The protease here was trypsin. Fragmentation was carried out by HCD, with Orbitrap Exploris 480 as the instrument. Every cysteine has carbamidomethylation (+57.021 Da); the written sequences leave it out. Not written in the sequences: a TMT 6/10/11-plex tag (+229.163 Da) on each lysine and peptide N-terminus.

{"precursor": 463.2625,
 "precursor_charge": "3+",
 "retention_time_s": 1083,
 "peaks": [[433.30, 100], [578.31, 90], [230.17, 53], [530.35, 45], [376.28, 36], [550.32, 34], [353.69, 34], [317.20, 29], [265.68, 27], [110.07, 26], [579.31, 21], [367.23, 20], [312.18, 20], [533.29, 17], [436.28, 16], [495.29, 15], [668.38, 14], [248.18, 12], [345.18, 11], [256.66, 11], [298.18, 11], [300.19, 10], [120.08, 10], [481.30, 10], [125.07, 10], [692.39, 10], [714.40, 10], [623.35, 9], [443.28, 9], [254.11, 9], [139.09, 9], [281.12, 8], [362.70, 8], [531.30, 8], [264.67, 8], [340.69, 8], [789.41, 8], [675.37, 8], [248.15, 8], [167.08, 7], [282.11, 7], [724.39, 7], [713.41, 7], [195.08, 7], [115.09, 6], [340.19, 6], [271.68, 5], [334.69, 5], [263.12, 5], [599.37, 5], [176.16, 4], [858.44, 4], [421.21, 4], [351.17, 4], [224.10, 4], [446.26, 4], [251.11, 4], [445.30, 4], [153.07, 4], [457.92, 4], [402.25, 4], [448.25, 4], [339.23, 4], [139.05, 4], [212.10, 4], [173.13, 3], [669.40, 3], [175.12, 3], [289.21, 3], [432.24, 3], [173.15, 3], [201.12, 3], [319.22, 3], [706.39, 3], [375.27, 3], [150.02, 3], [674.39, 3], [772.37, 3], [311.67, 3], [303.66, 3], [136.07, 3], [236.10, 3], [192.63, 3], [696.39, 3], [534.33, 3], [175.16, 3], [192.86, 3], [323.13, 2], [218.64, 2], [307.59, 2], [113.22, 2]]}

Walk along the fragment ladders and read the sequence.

The precursor has m/z 463.2625 and charge 3+, which gives a neutral mass of 1386.766 Da.

The y ions, taken from the C-terminus, build up from water plus a proton (19.018):
y1 376.28: +357.26 = K(+229.16)
y2 433.30: +57.02 = G
y3 530.35: +97.05 = P
y4 599.37: +69.02 = S(-18.01)
y5 713.41: +114.04 = N
Final y -> MH+: 674.36 = unidentified residues

b series | from N-terminus | start H+ (1.007):
b1 317.20: +316.19 = S with the terminal +229.16
b3 578.31: +261.11 = a gap consistent with F + N
b4 675.37: +97.06 = P
b5 789.41: +114.04 = N
b6 858.44: +69.03 = S(-18.01)
Remainder from the last b ion to MH+ minus water: 511.32 = unidentified residues

So far the sequence reads S[261.11 Da]PNS[Dehydrated]PGK, with masses in place of the unread parts.

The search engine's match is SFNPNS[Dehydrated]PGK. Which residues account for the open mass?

FN accounts for the 261.11 gap (calc. 261.111).
Its calculated mass is 1386.766 Da, and the precursor gives 1386.766.

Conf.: fairly confident
Annotation: 120.08 imm. F, 139.09 internal S[Dehydrated]P-CO, 167.08 internal S[Dehydrated]P, 212.10 internal NP, 224.10 internal S[Dehydrated]PG, 230.17 cleaved tag, 263.12 internal PNS[Dehydrated]-H2O, 265.68 y3 2+, 281.12 internal PNS[Dehydrated], 289.21 a1, 300.19 y4 2+, 317.20 b1, 376.28 y1, 433.30 y2, 436.28 a2, 446.26 b2-H2O, 530.35 y3, 550.32 a3, 578.31 b3, 599.37 y4, 675.37 b4, 696.39 y5-NH3, 713.41 y5, 789.41 b5, 858.44 b6